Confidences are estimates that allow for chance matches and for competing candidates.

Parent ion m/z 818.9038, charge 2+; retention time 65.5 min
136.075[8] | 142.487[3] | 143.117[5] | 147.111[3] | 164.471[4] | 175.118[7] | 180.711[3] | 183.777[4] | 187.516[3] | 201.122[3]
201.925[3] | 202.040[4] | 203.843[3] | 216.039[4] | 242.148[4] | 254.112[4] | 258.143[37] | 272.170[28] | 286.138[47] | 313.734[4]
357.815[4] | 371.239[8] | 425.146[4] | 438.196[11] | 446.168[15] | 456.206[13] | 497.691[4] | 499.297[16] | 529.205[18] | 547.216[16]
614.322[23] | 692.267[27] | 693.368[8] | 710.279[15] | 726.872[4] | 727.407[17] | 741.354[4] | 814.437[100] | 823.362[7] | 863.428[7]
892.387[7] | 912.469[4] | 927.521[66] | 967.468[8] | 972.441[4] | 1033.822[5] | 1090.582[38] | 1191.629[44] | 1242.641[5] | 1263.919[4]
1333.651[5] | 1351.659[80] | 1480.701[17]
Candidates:
1. (cam)-VEC(cam)TYISIDQVPR | high, 85%
2. none of these | very low, 15%
Mods: carbamidomethylation on the N-terminus and carbamidomethylation on C3; Calculated monoisotopic mass: 1635.7927 Da; Mass error: +0.2 ppm; Cleavages seen: 12 of 12; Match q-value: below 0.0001; Protein's organism: Homo sapiens; Precursor neutral mass: 1635.793 Da; Order taken from the database: none
Matched peaks:
136.075[8] <imm Y> | 142.487[3] <n/a> | 143.117[5] <n/a> | 147.111[3] <n/a> | 164.471[4] <n/a> | 175.118[7] <y1> | 180.711[3] <n/a> | 183.777[4] <n/a> | 187.516[3] <n/a> | 201.122[3] <int(IS)>
201.925[3] <n/a> | 202.040[4] <n/a> | 203.843[3] <n/a> | 216.039[4] <n/a> | 242.148[4] <n/a> | 254.112[4] <n/a> | 258.143[37] <a2> | 272.170[28] <y2> | 286.138[47] <b2> | 313.734[4] <n/a>
357.815[4] <n/a> | 371.239[8] <y3> | 425.146[4] <int(C(cam)TY)> | 438.196[11] <n/a> | 446.168[15] <b3> | 456.206[13] <n/a> | 497.691[4] <n/a> | 499.297[16] <y4> | 529.205[18] <b4-18> | 547.216[16] <b4>
614.322[23] <y5> | 692.267[27] <b5-18> | 693.368[8] <n/a> | 710.279[15] <b5> | 726.872[4] <n/a> | 727.407[17] <y6> | 741.354[4] <n/a> | 814.437[100] <y7> | 823.362[7] <b6> | 863.428[7] <n/a>
892.387[7] <b7-18> | 912.469[4] <n/a> | 927.521[66] <y8> | 967.468[8] <n/a> | 972.441[4] <n/a> | 1033.822[5] <n/a> | 1090.582[38] <y9> | 1191.629[44] <y10> | 1242.641[5] <n/a> | 1263.919[4] <n/a>
1333.651[5] <y11-18> | 1351.659[80] <y11> | 1480.701[17] <y12>

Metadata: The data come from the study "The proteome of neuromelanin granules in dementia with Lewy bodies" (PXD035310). The sample derives from Homo sapiens. Peptides were produced with trypsin as the protease. Recorded with HCD fragmentation (instrument: Orbitrap Fusion Lumos).